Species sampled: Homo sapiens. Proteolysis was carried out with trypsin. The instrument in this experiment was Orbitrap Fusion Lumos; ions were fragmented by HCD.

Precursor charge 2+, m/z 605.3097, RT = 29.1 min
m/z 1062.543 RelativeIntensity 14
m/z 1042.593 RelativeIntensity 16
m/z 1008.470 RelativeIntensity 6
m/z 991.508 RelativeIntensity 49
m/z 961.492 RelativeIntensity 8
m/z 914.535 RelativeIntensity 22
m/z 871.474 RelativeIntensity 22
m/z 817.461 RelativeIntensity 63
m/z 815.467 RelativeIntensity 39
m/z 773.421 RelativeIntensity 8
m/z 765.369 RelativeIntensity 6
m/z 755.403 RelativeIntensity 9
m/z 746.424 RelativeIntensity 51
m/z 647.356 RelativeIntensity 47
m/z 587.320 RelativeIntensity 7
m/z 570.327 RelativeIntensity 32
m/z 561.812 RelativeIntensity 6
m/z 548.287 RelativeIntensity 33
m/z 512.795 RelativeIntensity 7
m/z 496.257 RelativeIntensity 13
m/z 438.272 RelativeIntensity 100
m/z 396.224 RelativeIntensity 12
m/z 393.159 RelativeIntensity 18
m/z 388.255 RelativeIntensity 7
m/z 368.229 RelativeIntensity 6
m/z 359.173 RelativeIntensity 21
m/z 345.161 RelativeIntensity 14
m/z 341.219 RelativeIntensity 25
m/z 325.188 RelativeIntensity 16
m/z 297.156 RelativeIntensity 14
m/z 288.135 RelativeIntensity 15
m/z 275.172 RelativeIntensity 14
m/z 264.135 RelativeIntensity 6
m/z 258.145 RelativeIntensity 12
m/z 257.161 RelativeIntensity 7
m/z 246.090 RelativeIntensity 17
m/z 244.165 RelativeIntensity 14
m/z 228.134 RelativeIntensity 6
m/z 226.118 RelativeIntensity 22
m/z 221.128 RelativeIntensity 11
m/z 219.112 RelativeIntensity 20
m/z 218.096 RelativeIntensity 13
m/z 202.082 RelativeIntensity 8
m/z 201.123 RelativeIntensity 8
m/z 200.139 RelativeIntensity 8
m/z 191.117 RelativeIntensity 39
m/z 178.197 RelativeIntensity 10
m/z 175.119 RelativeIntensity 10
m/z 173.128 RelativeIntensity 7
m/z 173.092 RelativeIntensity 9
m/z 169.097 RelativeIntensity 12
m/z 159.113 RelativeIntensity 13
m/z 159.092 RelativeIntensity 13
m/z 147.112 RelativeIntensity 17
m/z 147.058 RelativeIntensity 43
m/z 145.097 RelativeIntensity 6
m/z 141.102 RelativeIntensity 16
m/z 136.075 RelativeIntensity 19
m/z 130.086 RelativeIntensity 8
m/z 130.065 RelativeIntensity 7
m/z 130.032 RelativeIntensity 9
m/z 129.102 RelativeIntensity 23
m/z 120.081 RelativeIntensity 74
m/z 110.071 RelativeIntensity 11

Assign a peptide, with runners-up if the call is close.
FAC[Propionamide]AVVC[Carbamidomethyl]IQK, 0.90

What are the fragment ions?
  120.081 immonium F
  129.102 y1-H2O
  130.086 y1-NH3
  147.112 y1
  191.117 a2
  219.112 b2
  257.161 y2-H2O
  258.145 y2-NH3
  275.172 y2
  345.161 internal C[Propionamide]AV
  359.173 internal VVC[Carbamidomethyl]
  388.255 y3
  393.159 b3
  496.257 y8++
  548.287 y4
  647.356 y5
  746.424 y6
  817.461 y7
  991.508 y8
  1062.543 y9

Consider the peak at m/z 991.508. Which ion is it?
m/z 991.508, ion y8, the last 8 residues (CAVVCIQK), charge 1+.

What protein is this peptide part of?
ATP-binding cassette sub-family E member 1 (ABCE1, P61221), residues 225 to 234.